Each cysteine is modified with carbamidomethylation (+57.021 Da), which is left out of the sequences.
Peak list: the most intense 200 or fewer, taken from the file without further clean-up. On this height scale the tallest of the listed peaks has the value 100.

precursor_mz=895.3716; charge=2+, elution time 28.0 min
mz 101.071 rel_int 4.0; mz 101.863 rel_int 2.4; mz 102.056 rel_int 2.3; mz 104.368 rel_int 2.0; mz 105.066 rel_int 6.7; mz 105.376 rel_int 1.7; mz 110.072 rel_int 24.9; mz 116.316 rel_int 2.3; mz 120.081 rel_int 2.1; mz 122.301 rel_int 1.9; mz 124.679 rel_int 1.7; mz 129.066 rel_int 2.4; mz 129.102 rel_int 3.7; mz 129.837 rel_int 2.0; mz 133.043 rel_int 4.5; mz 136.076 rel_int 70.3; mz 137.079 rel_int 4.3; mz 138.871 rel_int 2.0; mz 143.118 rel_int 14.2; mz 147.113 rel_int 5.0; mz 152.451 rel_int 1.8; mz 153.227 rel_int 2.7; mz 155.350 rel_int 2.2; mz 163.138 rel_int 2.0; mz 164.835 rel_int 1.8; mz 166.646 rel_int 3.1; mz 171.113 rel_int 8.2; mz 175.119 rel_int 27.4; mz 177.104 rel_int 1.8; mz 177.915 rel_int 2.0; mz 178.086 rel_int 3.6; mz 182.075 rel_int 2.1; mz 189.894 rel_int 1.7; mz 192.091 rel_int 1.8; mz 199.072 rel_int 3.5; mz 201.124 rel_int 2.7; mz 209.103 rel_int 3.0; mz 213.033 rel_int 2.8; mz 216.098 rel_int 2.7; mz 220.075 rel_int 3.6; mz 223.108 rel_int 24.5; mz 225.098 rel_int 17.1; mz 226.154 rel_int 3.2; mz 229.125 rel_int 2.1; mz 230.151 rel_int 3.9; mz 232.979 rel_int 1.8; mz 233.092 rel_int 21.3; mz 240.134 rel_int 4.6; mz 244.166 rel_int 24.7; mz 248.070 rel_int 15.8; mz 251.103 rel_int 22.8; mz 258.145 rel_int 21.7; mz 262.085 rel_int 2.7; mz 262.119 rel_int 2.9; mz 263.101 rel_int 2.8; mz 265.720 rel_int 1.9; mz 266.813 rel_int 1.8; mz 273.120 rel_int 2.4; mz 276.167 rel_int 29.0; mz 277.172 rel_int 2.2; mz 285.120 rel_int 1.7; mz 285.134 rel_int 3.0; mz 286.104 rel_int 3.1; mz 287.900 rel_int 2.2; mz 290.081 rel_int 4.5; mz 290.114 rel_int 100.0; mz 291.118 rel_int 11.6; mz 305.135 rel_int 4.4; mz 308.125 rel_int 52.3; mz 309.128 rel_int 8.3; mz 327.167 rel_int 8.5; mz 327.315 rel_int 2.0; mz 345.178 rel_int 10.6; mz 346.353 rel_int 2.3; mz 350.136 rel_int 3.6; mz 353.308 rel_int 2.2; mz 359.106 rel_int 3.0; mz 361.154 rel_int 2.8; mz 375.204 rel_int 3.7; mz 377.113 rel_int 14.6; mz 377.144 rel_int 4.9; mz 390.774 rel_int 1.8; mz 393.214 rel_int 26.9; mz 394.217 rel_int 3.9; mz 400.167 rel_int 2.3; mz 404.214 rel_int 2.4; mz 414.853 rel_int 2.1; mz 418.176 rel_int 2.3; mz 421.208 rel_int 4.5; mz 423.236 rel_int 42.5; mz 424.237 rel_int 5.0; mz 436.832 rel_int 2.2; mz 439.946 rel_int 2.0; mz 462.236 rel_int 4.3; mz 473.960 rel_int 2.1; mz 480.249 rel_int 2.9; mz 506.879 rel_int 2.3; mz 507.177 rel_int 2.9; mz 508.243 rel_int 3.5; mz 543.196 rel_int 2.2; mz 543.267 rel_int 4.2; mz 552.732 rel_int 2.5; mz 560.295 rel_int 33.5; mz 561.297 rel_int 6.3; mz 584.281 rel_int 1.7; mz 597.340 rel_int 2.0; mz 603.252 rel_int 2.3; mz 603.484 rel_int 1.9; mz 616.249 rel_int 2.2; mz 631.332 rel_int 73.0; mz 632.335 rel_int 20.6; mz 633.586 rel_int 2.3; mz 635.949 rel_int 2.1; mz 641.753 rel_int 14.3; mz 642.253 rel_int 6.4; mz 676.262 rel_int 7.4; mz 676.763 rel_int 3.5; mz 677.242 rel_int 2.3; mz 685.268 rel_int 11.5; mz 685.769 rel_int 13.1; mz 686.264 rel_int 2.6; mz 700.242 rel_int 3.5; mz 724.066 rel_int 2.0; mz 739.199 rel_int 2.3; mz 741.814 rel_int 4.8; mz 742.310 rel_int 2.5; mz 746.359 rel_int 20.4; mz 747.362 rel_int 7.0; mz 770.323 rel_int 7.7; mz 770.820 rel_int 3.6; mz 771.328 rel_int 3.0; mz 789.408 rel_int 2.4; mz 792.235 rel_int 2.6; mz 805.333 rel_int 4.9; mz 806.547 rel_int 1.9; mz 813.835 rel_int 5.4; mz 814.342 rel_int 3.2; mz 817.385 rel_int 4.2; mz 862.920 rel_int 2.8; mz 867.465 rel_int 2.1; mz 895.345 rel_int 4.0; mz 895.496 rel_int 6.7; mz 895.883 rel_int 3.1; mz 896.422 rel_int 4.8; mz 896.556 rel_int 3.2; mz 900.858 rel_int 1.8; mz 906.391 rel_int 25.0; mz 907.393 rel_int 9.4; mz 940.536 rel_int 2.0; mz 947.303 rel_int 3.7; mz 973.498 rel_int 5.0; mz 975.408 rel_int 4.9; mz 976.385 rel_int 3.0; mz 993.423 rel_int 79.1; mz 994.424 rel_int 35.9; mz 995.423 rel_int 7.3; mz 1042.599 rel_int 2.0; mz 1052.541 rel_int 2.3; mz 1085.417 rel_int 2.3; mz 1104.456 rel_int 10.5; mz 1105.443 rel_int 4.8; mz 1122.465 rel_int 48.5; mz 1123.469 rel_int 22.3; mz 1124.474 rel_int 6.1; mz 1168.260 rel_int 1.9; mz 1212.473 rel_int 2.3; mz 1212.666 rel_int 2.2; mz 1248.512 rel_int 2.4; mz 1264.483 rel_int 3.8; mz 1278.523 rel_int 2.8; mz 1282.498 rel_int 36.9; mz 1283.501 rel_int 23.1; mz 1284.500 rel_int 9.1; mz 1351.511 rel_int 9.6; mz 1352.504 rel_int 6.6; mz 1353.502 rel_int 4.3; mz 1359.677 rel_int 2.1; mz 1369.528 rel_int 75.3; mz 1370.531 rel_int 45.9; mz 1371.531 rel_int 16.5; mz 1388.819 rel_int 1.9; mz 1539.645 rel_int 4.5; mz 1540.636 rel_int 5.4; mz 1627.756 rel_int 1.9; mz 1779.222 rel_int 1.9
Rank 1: YSGLSCESCDAHFTR
How sure: confident
Mods: only the fixed ones | Elemental formula: C73H108N22O27S2 | Calculated monoisotopic mass: 1788.7196 Da | Precursor mass error: +5.1 ppm | Bonds covered: 14 of 14 | Species: Homo sapiens
Fragment matches: Imm-E = 102.056, Imm-H = 110.072, Imm-F = 120.081, Imm-C(cam) = 133.043, Imm-Y = 136.076, Imm-Y 13C = 137.079, internal-GL-CO = 143.118, internal-GL = 171.113, y1 = 175.119, internal-LS = 201.124, internal-AH = 209.103, internal-SC-CO = 220.075, a2 = 223.108, b2-H2O = 233.092, internal-SGL-H2O = 240.134, internal-SC = 248.070, b2 = 251.103, internal-SGL = 258.145, internal-CE-CO = 262.085, y2 = 276.167, y2 13C = 277.172, internal-HF = 285.134, internal-CE = 290.081, b3-H2O = 290.114, b3-H2O 13C = 291.118, b3 = 308.125, b3 13C = 309.128, internal-SGLS = 345.178, internal-SCE-H2O = 359.106, internal-LSC = 361.154, internal-SCE = 377.113, a4 = 393.214, a4 13C = 394.217, internal-GLSC = 418.176, b4 = 421.208, y3 = 423.236, y3 13C = 424.237, a5 = 480.249, b5 = 508.243, y4-NH3 = 543.267, y9-H2O(2+) = 552.732, y4 = 560.295, y4 13C = 561.297, y5 = 631.332, y5 13C = 632.335, y10(2+) = 641.753, y10(2+) 13C = 642.253, y11-H2O(2+) = 676.262, y11-H2O(2+) 13C = 676.763, y11(2+) = 685.268, y11(2+) 13C = 685.769, y11(2+) 13C2 = 686.264, y12(2+) = 741.814, y12(2+) 13C = 742.310, y6 = 746.359, y6 13C = 747.362, y13(2+) = 770.323, y13(2+) 13C = 770.820, y13(2+) 13C2 = 771.328, y14(2+) = 813.835, y14(2+) 13C = 814.342, y7 = 906.391, y7 13C = 907.393, y8-H2O = 975.408, y8 = 993.423, y8 13C = 994.424, y8 13C2 = 995.423, y9-H2O = 1104.456, y9-NH3 = 1105.443, y9 = 1122.465, y9 13C = 1123.469, y9 13C2 = 1124.474, y10-H2O = 1264.483, y10 = 1282.498, y10 13C = 1283.501, y10 13C2 = 1284.500, y11-H2O = 1351.511, y11-H2O 13C = 1352.504, y11-H2O 13C2 = 1353.502, y11 = 1369.528, y11 13C = 1370.531, y11 13C2 = 1371.531, y13 = 1539.645, y13 13C = 1540.636

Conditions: Taxon: Homo sapiens. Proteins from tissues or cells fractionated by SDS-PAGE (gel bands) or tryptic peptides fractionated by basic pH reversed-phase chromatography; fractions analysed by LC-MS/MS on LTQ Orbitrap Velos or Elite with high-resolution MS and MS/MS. The sample: clinical group: histologically normal; time: adult; material: kidney; extract: basic reversed-phase peptide fractionation; method: basic reversed-phase fractionation, LTQ Orbitrap Velos; fraction: 18. How were the ions fragmented? By HCD.